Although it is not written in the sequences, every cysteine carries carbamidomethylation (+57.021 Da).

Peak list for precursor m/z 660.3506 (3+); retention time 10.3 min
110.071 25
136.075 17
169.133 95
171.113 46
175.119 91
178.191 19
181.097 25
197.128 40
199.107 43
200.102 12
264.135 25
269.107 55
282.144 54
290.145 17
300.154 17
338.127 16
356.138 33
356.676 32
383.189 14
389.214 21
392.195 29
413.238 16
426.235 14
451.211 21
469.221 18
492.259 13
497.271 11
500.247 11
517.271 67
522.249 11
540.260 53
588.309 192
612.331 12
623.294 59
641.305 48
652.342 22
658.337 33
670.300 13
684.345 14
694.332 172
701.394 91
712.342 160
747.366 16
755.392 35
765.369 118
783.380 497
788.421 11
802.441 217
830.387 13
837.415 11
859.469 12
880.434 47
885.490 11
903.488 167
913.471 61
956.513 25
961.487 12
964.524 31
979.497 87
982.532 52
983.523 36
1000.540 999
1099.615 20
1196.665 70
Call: MHSLATAAPVPTTLAQVDR
Estimated confidence: 0.99
PTMs: none | Calculated mass: 1978.0306 Da | Explained intensity: 91% | Cleavages seen: 17 of 18 | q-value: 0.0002 | Measured neutral mass: 1978.030 Da | Order not shown by the fragments: M1-H2
Fragment annotation: y1 175.12, y2 290.15, y3 389.21, y4 517.27, y5 588.31, y6 701.39, y7 802.44, y8 903.49, y9 1000.54, y10 1099.62, y11 1196.67, b2 269.11, b3 356.14, b4 469.22, b5 540.26, b6 641.31, b7 712.34, b7^2+ 356.68, b8 783.38, b8^2+ 392.20, b9 880.43, b10 979.50, y4-NH3 500.25, y9-H2O 982.53, y9-NH3 983.52, y9-NH3^2+ 492.26, b3-H2O 338.13, b4-H2O 451.21, b5-H2O 522.25, b6-H2O 623.29, b7-H2O 694.33, b8-H2O 765.37, b8-H2O^2+ 383.19, b10-H2O 961.49, a7 684.35, int. PV-CO 169.13, int. PT-CO 171.11, int. PT-H2O 181.10, int. PV 197.13, int. PT 199.11, int. AQ 200.10, int. PTT-H2O 282.14, int. PTT 300.15, int. PTTL 413.24, int. PTTLAQ 612.33, imm H 110.07

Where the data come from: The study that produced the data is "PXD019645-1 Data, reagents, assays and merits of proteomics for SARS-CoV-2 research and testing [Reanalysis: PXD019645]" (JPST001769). The proteins underwent trypsin digestion. Recorded on Orbitrap Fusion Lumos.